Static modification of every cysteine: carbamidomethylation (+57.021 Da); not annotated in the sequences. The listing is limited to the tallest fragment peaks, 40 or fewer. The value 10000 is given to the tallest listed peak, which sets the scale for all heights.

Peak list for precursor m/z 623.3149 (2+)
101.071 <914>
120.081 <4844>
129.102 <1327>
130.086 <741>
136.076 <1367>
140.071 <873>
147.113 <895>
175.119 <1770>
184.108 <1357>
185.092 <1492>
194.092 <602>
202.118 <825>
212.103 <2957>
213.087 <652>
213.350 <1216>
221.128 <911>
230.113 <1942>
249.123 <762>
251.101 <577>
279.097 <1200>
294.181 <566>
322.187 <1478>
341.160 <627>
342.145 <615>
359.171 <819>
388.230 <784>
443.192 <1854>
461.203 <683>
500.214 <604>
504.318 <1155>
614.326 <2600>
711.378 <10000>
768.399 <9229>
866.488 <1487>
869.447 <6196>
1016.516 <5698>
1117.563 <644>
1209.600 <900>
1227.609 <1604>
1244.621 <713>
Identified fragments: 175.119 [y1] | 388.230 [y3] | 614.326 [y5] | 711.378 [y6] | 768.399 [y7] | 869.447 [y8] | 1016.516 [y9] | 1117.563 [y10] | 230.113 [b2] | 212.103 [b2-H2O] | 213.087 [b2-NH3] | 359.171 [b3-H2O] | 461.203 [b4-NH3] | 101.071 [a1] | 202.118 [a2] | 221.128 [int TF-CO] | 249.123 [int TF] | 120.081 [Imm-F]
Call: QTFTGPPENVR (0.99)
Formula: C54H84N16O18
Precursor mass error: +0.2 ppm
Matched intensity: 69%
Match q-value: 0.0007
Precursor neutral mass: 1244.615 Da

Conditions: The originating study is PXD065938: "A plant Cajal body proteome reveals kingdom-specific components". Taxonomy: Nicotiana benthamiana. Protease: trypsin. Where isotope peaks gave a fragment's charge, it was converted to its singly charged m/z.